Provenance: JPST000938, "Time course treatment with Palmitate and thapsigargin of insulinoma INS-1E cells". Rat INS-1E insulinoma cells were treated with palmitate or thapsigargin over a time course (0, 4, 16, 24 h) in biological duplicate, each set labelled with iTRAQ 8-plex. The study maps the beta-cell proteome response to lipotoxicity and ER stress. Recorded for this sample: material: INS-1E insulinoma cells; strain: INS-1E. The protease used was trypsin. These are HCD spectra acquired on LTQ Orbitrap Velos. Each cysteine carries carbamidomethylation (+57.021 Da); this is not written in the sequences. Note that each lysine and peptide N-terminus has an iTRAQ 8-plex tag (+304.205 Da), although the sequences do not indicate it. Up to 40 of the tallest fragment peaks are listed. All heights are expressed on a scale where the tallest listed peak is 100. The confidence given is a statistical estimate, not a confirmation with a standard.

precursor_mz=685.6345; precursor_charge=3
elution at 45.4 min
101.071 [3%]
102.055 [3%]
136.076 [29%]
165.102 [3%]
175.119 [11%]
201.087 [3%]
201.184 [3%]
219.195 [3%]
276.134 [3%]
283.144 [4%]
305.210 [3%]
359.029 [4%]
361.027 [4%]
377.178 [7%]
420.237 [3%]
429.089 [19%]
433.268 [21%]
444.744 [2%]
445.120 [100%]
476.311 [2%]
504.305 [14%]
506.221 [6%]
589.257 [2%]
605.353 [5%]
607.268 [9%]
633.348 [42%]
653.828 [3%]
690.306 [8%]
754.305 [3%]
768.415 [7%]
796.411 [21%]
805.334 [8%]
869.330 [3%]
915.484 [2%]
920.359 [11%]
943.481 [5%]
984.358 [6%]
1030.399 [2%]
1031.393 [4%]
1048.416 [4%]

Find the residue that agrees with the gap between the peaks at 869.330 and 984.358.
gap=115.028; residue=aspartate (D); residue mass=115.027

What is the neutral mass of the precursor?
Taking the proton mass 1.00728 off the m/z and then multiplying by 3 gives 2053.882 Da.

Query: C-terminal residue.
That is arginine (R).

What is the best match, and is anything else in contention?
QAEYFQDDM[+15.9949]TESDR (secure, 99%)

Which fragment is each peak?
175.119 y1
377.178 y3
506.221 y4
607.268 y5
754.305 y6
869.330 y7
984.358 y8
433.268 b1
504.305 b2
633.348 b3
796.411 b4
943.481 b5
589.257 y5-H2O
690.306 y6-CH4SO
805.334 y7-CH4SO
920.359 y8-CH4SO
1048.416 y9-CH4SO
476.311 a2
605.353 a3
768.415 a4
915.484 a5
201.087 int AE
276.134 int FQ
101.071 Q immonium
102.055 E immonium
136.076 Y immonium
305.210 tag ion

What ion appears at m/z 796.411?
The m/z 796.411 peak is b4, meaning the first 4 residues (QAEY), charge 1+.

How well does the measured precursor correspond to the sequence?
The calculated value is m/z 685.6353, and the resulting error is -1.2 ppm.

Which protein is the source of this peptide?
DDB1- and CUL4-associated factor 11 (Dcaf11, Q5M9G8, Rattus norvegicus), residues 514 to 527.

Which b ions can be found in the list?
b1, b2, b3, b4 and b5.